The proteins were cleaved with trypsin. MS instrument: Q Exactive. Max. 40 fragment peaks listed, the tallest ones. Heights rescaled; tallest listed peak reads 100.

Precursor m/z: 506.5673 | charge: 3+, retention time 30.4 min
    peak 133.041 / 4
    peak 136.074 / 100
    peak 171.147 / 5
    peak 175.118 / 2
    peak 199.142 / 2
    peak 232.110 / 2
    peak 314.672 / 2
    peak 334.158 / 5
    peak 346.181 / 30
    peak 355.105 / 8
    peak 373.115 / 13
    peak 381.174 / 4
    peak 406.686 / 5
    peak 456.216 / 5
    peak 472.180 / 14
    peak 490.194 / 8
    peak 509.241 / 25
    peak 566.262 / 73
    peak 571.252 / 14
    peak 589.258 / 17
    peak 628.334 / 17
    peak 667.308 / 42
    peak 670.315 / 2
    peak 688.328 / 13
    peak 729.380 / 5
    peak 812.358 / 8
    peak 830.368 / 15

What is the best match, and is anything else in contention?
ETC[Carbamidomethyl]VVVYTGYGNR
P(correct): 99%
Not ruled out: -

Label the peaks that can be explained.
136.074 imm. Y, 566.262 y5, 667.308 y6, 346.181 y3, 509.241 y4, 589.258 b5, 830.368 y7, 472.180 b4-18, 571.252 b5-18, 373.115 b3-18, 688.328 b6, 812.358 y7-18, 490.194 b4, 456.216 y8-18^2, 406.686 y7-18^2, 334.158 y6^2, 171.147 internal-VV-28, 133.041 imm. C(cam), 670.315 b6-18, 199.142 internal-VV, 175.118 y1